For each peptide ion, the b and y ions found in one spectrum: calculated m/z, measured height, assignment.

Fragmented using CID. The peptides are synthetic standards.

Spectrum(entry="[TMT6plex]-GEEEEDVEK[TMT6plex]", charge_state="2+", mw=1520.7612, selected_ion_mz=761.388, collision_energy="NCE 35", MZ=[287.192, 360.210, 376.276, 416.234, 505.318, 545.277, 604.387, 674.319, 719.414, 803.362, 848.456, 918.389, 977.499, 1017.457, 1106.542, 1146.500, 1235.584], RelativeIntensity=[2, 2, 30, 13, 15, 20, 87, 19, 17, 16, 15, 100, 15, 15, 13, 27, 3], assignment=["b1", "y4++", "y1", "b2", "y2", "b3", "y3", "b4", "y4", "b5", "y5", "b6", "y6", "b7", "y7", "b8", "y8"])

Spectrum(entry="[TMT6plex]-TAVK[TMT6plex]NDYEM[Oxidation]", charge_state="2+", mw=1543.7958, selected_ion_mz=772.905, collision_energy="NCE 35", MZ=[331.218, 402.255, 429.794, 458.159, 486.816, 501.323, 544.329, 607.800, 625.861, 687.229, 690.382, 858.581, 972.624, 1044.487, 1087.651, 1143.555, 1214.592, 1250.714, 1379.757], RelativeIntensity=[3, 4, 4, 1, 7, 5, 100, 5, 11, 1, 71, 4, 1, 3, 4, 2, 3, 1, 1], assignment=["b1", "b2", "b4++", "y3", "b5++", "b3", "b6++", "y8++", "b7++", "y5", "b8++", "b4", "b5", "y6", "b6", "y7", "y8", "b7", "b8"])

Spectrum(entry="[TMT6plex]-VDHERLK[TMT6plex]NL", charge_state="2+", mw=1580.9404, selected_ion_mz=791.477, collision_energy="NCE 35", MZ=[329.239, 436.798, 444.266, 569.848, 581.324, 603.403, 627.362, 668.909, 710.367, 716.487, 725.930, 866.468, 872.588, 979.552, 1001.630, 1138.689, 1253.716], RelativeIntensity=[5, 1, 35, 100, 4, 6, 9, 9, 13, 9, 36, 3, 15, 1, 2, 33, 3], assignment=["b1", "y5++", "b2", "y7++", "b3", "y3", "y8++", "b7++", "b4", "y4", "b8++", "b5", "y5", "b6", "y6", "y7", "y8"])

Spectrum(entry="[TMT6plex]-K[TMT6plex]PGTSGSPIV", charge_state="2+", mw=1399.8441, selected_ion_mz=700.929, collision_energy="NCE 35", MZ=[328.223, 465.295, 493.805, 537.321, 559.309, 585.848, 587.428, 642.390, 684.481, 741.502, 814.430, 842.550, 929.582, 986.604, 1073.635], RelativeIntensity=[6, 3, 3, 42, 4, 10, 40, 100, 1, 1, 29, 1, 1, 4, 20], assignment=["y3", "b5++", "b6++", "b7++", "y6", "b8++", "b1", "b9++", "b2", "b3", "y9", "b4", "b5", "b6", "b7"])

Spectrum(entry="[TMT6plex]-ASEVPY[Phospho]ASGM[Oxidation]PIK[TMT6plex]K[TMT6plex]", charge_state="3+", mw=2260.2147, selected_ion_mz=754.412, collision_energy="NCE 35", MZ=[367.270, 376.276, 472.339, 517.282, 545.857, 574.367, 616.350, 617.883, 733.534, 774.917, 823.443, 872.977, 943.670, 1318.559], RelativeIntensity=[1, 3, 9, 6, 1, 2, 11, 3, 100, 1, 9, 4, 6, 1], assignment=["y2++", "y1", "y4++", "b3", "y5++", "y6++", "b4", "y7++", "y2", "y9++", "y10++", "y11++", "y4", "b10"])

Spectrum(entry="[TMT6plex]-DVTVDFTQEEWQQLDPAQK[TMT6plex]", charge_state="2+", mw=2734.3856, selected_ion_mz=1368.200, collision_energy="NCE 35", MZ=[444.266, 504.334, 545.313, 575.371, 644.382, 671.869, 672.424, 759.409, 787.451, 800.912, 900.535, 906.477, 1007.525, 1028.594, 1046.513, 1135.583, 1146.571, 1156.652, 1264.626, 1342.732, 1393.668, 1471.774, 1579.748, 1600.817, 1707.806, 1728.875, 1829.923, 1835.865, 1948.949, 1976.992], RelativeIntensity=[2, 5, 5, 3, 6, 5, 100, 33, 11, 2, 7, 8, 7, 7, 3, 7, 1, 5, 11, 8, 12, 6, 8, 5, 10, 3, 4, 8, 8, 10], assignment=["b2", "y2", "b3", "y3", "b4", "y9++", "y4", "b5", "y5", "y11++", "y6", "b6", "b7", "y7", "y15++", "b8", "y17++", "y8", "b9", "y9", "b10", "y10", "b11", "y11", "b12", "y12", "y13", "b13", "b14", "y14"])

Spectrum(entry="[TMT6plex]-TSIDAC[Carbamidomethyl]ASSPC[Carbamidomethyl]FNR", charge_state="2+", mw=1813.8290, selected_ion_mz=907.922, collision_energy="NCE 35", MZ=[331.218, 418.250, 436.230, 531.334, 596.261, 646.361, 693.314, 717.398, 780.346, 867.378, 877.429, 938.415, 948.466, 1035.498, 1098.446, 1122.530, 1169.483, 1284.510, 1379.613, 1397.594, 1484.626, 1526.682, 1640.725], RelativeIntensity=[8, 9, 2, 12, 1, 100, 20, 11, 12, 19, 16, 12, 12, 13, 16, 16, 92, 19, 2, 5, 12, 1, 5], assignment=["b1", "b2", "y3", "b3", "y4", "b4", "y5", "b5", "y6", "y7", "b6", "y8", "b7", "b8", "y9", "b9", "y10", "y11", "b11", "y12", "y13", "b12", "b13"])

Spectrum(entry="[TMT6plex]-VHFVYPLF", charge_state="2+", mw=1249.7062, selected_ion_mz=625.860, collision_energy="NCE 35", MZ=[279.170, 356.721, 376.223, 438.252, 466.298, 486.779, 539.286, 543.321, 613.366, 712.434, 875.498], RelativeIntensity=[3, 4, 43, 31, 3, 32, 27, 53, 4, 36, 100], assignment=["y2", "b4++", "y3", "b5++", "b2", "b6++", "y4", "b7++", "b3", "b4", "b5"])

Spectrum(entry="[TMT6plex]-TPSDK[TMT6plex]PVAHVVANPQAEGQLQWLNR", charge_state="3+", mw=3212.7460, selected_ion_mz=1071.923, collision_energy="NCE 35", MZ=[331.218, 402.246, 494.297, 515.303, 588.325, 592.358, 627.877, 630.330, 696.406, 716.384, 720.373, 745.940, 795.474, 812.913, 829.468, 830.993, 862.447, 888.014, 936.541, 957.526, 980.511, 987.588, 1000.570, 1014.548, 1016.030, 1036.089, 1084.640, 1100.610, 1114.090, 1129.121, 1143.591, 1183.709, 1193.150, 1214.628, 1249.692, 1254.746, 1292.719, 1313.721, 1342.686, 1350.233, 1391.805, 1393.749, 1406.761, 1439.739, 1442.275, 1463.303, 1490.873, 1520.324, 1553.782, 1589.942, 1624.819, 1660.979, 1723.887, 1775.022, 1822.956, 1960.015], RelativeIntensity=[4, 2, 2, 1, 7, 6, 12, 37, 51, 5, 4, 55, 46, 1, 6, 29, 3, 100, 5, 4, 3, 8, 12, 28, 9, 87, 1, 20, 1, 3, 10, 4, 8, 12, 10, 6, 30, 16, 5, 2, 2, 2, 7, 67, 21, 11, 3, 8, 25, 3, 23, 2, 19, 6, 7, 3], assignment=["b1", "y3", "b5++", "b3", "y4", "b7++", "b8++", "b4", "b9++", "y5", "y12++", "b10++", "b11++", "y14++", "y6", "b12++", "y15++", "b13++", "b14++", "y7", "y17++", "b5", "b15++", "y8", "y18++", "b16++", "b6", "b17++", "y20++", "b18++", "y9", "b7", "b19++", "y10", "b20++", "b8", "y21++", "b21++", "y11", "y22++", "b9", "y23++", "b22++", "y12", "y24++", "b23++", "b10", "b24++", "y13", "b11", "y14", "b12", "y15", "b13", "y16", "y17"])

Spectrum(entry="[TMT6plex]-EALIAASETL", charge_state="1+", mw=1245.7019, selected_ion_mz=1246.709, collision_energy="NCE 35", MZ=[359.213, 430.250, 543.334, 656.418, 704.383, 727.455, 798.492, 885.524, 888.504, 1014.567, 1115.615], RelativeIntensity=[5, 19, 44, 64, 1, 66, 79, 37, 5, 71, 100], assignment=["b1", "b2", "b3", "b4", "y7", "b5", "b6", "b7", "y9", "b8", "b9"])